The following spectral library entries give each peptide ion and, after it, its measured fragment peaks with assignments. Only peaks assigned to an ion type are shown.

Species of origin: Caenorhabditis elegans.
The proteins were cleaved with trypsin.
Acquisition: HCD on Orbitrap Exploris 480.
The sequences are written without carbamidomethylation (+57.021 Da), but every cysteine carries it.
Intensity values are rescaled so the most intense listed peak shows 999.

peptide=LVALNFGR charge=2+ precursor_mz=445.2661
120.080 / 150 = imm(F)
143.117 / 34 = internal VA-CO
158.092 / 39 = y1-NH3
171.113 / 20 = internal VA
175.118 / 73 = y1
185.164 / 661 = a2
213.158 / 220 = b2
228.134 / 48 = internal LN
232.139 / 26 = y2
284.194 / 63 = b3
299.168 / 31 = internal ALN
379.207 / 45 = y3
476.224 / 37 = y4-NH3
493.249 / 132 = y4
606.331 / 168 = y5
677.369 / 999 = y6
776.434 / 138 = y7
Certainty: 99%

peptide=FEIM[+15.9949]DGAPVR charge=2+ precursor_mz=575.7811
120.080 / 999 = imm(F)
175.118 / 624 = y1
249.122 / 461 = a2
277.118 / 524 = b2
371.240 / 330 = y3
614.324 / 530 = y6
761.358 / 271 = y7
Certainty: 99%